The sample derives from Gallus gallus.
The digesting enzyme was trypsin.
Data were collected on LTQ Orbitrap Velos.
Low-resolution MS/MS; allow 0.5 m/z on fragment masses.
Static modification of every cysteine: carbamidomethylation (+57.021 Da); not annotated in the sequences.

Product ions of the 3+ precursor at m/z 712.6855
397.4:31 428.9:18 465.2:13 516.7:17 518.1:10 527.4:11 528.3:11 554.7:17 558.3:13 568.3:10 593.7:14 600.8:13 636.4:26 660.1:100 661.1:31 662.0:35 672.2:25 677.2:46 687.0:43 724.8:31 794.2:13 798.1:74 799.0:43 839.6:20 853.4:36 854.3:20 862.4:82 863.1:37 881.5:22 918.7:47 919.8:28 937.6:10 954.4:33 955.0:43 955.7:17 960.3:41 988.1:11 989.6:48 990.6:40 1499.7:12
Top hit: SAAAIQEQTEGKESSGKSEAK
ID confidence: 90%
Modifications: none
Molecular formula: C86H146N26O37
Matched intensity: 46%
Protein match: Guanine nucleotide-binding protein-like 3 (GNL3, F1NLK0)
Protein positions: 97-117
Residues the ladder does not order: S1-A2, E7-E10, G11-E13, S14-K17, S18-E19, A20-K21
Peak assignments:
397.4  y(8)^2+
554.7  y(11)^2+
798.1  y(15)^2+
862.4  y(16)^2+
918.7  y(17)^2+
954.4  y(18)^2+
636.4  y(18)^3+
989.6  y(19)^2+
660.1  y(19)^3+
672.2  b(13)^2+
568.3  b(17)^3+
960.3  b(19)^2+
1499.7  b(15)-18